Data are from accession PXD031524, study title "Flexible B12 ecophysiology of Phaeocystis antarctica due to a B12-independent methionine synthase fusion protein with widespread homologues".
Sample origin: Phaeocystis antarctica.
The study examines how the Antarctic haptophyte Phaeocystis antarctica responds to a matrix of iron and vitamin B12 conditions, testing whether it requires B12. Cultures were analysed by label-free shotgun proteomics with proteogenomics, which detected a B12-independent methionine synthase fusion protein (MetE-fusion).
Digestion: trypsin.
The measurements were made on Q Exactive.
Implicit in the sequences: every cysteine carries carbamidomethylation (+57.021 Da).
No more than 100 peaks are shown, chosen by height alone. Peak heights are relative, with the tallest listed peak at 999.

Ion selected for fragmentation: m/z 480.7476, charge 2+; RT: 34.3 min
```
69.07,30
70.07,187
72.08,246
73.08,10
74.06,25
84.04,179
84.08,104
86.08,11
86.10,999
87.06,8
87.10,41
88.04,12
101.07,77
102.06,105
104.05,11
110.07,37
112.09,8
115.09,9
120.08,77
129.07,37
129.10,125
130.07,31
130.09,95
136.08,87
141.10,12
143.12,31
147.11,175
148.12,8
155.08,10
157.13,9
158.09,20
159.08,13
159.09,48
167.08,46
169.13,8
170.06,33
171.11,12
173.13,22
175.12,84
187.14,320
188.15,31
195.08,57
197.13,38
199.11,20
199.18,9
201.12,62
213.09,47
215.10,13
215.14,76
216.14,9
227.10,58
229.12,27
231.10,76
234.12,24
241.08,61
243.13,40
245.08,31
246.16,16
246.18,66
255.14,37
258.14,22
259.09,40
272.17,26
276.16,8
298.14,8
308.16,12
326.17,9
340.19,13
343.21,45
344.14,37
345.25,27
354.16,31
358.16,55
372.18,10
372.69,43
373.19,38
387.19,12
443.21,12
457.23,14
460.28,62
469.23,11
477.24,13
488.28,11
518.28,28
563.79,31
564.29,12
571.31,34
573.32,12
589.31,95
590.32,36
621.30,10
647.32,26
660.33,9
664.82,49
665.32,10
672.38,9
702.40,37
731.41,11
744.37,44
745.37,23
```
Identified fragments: 72.08 is imm V; 73.08 is imm V isotope; 84.04 is imm E-H2O; 84.08 is imm K-NH3; 86.10 is imm L/I; 87.10 is imm L/I isotope; 88.04 is imm D; 102.06 is a1; 129.10 is y1-H2O; 130.09 is y1-NH3; 147.11 is y1; 148.12 is y1 isotope; 215.10 is internal DV; 215.14 is internal EI-CO; 216.14 is internal EI-CO isotope; 231.10 is a2; 241.08 is b2-H2O; 243.13 is internal EI; 245.08 is internal ED; 246.18 is y2; 259.09 is b2; 344.14 is internal EDV; 345.25 is y3; 354.16 is b3-H2O; 358.16 is internal IED; 372.18 is b3; 443.21 is internal EDVV; 457.23 is internal IEDV; 460.28 is y4; 571.31 is y5-H2O; 589.31 is y5; 702.40 is y6
Assignment: EEIEDVVK
Confidence: 0.99
Modifications: none | Molecular formula: C41H69N9O17 | Calculated mass: 959.4811 Da | Mass error: -0.5 ppm | Share of listed intensity explained: 56% | Bond coverage: 6 of 7 | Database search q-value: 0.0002 | Protein: PseI/NeuA/B-like domain-containing protein (PANT1444_LOCUS19897, A0A7S0I2W6) | Location: 166-173 | Precursor neutral mass: 959.481 Da | Stretches of unproven order: none